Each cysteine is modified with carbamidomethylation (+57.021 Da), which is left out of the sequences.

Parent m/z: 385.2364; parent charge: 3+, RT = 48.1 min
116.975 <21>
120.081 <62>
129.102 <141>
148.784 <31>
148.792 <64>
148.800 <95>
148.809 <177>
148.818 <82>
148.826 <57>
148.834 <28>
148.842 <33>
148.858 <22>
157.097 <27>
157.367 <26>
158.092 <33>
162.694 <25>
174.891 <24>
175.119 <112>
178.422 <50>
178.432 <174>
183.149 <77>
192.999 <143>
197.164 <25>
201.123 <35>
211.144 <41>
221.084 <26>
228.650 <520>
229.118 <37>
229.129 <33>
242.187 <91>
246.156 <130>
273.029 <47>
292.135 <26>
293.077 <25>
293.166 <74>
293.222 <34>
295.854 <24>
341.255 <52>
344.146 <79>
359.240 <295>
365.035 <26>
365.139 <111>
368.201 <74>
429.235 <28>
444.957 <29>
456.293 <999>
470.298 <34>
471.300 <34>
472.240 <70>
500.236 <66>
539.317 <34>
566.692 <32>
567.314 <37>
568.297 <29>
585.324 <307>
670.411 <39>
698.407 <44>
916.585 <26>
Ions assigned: y4 = 456.293, y4++ = 228.650, b5 = 585.324, y3 = 359.240, y2 = 246.156, y1 = 175.119, b2 = 242.187, internal-VED = 344.146, internal-IP-CO = 183.149, b5++ = 293.166, internal-KVED = 472.240, b3 = 341.255, b6 = 698.407, internal-IP = 211.144, a6 = 670.411, internal-VE = 229.118, b5-H2O = 567.314, internal-VE-CO = 201.123, b4 = 470.298, y1-NH3 = 158.092, y2-NH3 = 229.129, b5-NH3 = 568.297
Best match: LKVEDIPLAR 99%
Mods: none
Chemical formula: C52H92N14O15
Calculated monoisotopic mass: 1152.6867 Da
Explained intensity: 62%
Cleavages seen: 8 of 9
Neutral mass: 1152.687 Da
Cleavage: one end was not made by the enzyme
Order not fixed by the main ion series: L1-K2

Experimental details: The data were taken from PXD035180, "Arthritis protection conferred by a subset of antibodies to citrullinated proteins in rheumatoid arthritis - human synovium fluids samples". Source species: Homo sapiens. Conditions of this sample: material: synovial fluid, immunoprecipitated; clinical group: rheumatoid arthritis. Peptides were produced with trypsin as the protease. Spectra were acquired by HCD fragmentation; the instrument was Orbitrap Fusion Lumos.